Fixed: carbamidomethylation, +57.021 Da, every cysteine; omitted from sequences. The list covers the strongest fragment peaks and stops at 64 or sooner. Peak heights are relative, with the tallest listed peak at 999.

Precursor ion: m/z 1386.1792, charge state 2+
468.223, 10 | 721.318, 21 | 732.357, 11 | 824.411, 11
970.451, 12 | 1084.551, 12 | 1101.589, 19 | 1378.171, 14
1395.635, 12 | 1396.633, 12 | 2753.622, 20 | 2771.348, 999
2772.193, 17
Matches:
1) QDIQGTVVFIFQPAEEGPPAGEEGGAK (prob. 60%)
2) none of these (prob. 40%)
Observed mass: 2770.344 Da
Annotation:
824.411,b8-NH3
1084.551,b10-NH3
1101.589,b10
1395.635,y15
1396.633,y15 13C
2771.348,prec

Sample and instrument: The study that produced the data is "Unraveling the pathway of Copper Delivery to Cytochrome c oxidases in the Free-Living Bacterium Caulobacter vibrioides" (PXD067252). Taxon: Caulobacter vibrioides NA1000. Recorded for this sample: strain: NA1000; material: whole cells. Enzyme: trypsin. The mass spectrometer was timsTOF Pro.